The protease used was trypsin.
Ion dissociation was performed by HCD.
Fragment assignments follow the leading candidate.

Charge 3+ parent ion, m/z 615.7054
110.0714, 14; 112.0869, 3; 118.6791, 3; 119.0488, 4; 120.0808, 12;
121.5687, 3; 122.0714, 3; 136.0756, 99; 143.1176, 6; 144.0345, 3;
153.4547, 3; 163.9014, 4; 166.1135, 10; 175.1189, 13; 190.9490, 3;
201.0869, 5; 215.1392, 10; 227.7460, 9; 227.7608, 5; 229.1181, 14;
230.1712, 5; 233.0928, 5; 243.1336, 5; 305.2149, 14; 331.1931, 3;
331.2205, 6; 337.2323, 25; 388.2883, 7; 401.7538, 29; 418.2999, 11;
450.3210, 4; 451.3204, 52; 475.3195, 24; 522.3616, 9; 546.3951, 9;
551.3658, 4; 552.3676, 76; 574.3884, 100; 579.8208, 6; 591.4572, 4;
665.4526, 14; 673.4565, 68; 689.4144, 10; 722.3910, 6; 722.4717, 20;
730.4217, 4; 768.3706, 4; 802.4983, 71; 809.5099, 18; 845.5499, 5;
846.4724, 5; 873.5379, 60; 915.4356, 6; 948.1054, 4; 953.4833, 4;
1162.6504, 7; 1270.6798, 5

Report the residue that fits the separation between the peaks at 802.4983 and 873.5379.
Spacing 71.0396 -> alanine (A), residue mass 71.0371.

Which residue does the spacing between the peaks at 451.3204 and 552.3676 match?
A residue mass of 101.0477, that of threonine (T), matches the observed gap of 101.0472.

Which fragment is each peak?
451.3204 y1 +K(tmtpro), 552.3676 y2 +T, 665.4526 y3 +L, 722.4717 y4 +G, 809.5099 y5 +S, 418.2999 b1 +(tmtpro)-L, 475.3195 b2 +G, 574.3884 b3 +V, 673.4565 b4 +V, 802.4983 b5 +E, 873.5379 b6 +A, 1162.6504 b9-H2O, 546.3951 a3, 201.0869 internal EA, 215.1392 internal LT, 229.1181 internal VE, 136.0756 imm. Y, 305.2149 cleaved tag

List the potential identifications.
(tmtpro)-LGVVEAYSGLTK(tmtpro) (high, 99%)

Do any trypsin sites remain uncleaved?
No missed cleavages.

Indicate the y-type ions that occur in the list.
y1, y2, y3, y4 and y5.